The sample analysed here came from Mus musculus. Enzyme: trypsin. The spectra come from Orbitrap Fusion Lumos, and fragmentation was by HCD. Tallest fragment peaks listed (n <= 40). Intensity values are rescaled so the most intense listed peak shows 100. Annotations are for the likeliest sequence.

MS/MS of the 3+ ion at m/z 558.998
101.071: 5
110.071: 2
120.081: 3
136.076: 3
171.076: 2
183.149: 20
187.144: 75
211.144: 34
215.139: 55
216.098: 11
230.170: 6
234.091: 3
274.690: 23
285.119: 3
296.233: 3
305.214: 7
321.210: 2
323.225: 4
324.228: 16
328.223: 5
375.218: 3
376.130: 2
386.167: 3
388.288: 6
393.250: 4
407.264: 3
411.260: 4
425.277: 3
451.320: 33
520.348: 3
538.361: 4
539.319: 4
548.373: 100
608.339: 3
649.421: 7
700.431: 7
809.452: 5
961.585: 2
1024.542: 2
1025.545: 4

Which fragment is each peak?
- 451.32: y1 +K[TMTpro]
- 548.37: y2 +P
- 274.69: y2++
- 649.42: y3 +T
- 809.45: y4 +C[Carbamidomethyl]
- 1024.54: y6 +SQ
- 215.14: b2 +TI
- 328.22: b3 +I
- 425.28: b4 +P
- 538.36: b5 +L
- 407.26: b4-H2O
- 520.35: b5-H2O
- 187.14: a2
- 183.15: internal IP-CO
- 211.14: internal IP
- 216.10: internal SQ
- 324.23: internal IIP
- 376.13: internal SQC[Carbamidomethyl]
- 411.26: internal PLIS
- 539.32: internal PLISQ
- 101.07: immonium Q
- 305.21: cleaved tag

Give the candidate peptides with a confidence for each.
TIIPLISQC[Carbamidomethyl]TPK[TMTpro]
Certainty: high, 99%
Competing matches: none close

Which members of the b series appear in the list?
b2, b3, b4 and b5.